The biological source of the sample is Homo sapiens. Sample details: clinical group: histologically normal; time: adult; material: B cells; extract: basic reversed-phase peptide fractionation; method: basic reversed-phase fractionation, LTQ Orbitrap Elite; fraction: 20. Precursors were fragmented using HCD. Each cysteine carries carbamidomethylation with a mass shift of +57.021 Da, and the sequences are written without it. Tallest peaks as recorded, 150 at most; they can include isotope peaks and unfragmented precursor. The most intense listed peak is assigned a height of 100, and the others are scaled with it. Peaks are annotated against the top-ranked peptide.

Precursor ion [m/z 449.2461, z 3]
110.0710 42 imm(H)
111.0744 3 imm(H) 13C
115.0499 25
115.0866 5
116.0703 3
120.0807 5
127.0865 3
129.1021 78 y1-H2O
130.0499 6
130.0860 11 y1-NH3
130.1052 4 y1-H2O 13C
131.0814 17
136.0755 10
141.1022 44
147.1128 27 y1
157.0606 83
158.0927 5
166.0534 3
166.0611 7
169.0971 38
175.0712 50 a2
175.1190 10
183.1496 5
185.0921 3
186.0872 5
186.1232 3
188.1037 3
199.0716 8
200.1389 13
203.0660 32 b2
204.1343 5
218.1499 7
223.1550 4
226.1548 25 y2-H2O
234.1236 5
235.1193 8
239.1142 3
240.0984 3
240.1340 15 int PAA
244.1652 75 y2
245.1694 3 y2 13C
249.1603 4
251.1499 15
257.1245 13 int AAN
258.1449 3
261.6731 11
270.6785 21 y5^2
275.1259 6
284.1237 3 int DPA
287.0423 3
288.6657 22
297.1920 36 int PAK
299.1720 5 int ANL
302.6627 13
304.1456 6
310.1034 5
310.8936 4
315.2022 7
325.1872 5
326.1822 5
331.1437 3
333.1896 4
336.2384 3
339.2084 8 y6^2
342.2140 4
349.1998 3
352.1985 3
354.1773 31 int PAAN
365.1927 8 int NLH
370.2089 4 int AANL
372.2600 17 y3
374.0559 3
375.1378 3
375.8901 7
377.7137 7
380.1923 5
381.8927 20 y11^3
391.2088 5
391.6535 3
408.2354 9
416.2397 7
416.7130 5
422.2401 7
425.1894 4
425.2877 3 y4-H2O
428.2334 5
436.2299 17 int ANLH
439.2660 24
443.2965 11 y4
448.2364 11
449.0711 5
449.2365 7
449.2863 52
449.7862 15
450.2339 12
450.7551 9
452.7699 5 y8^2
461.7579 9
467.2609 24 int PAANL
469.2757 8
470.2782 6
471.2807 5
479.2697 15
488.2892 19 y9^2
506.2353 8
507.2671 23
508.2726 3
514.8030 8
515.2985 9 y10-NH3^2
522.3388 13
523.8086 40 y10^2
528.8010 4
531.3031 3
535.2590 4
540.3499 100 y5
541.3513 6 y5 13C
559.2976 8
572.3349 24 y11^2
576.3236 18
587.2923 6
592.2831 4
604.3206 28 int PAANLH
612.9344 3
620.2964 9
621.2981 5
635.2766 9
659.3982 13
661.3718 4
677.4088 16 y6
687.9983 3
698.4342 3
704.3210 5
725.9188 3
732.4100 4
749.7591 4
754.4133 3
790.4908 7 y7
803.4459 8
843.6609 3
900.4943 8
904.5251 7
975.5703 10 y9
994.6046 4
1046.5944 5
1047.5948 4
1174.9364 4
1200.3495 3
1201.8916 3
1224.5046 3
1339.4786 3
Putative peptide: SDPAANLHPAKPK
Certainty: near certain
Mods: none; Formula: C59H96N18O18; Explained intensity: 48%; Source protein: DNA-dependent protein kinase catalytic subunit (PRKDC, P78527); Location: 606-618; Neutral mass: 1344.716 Da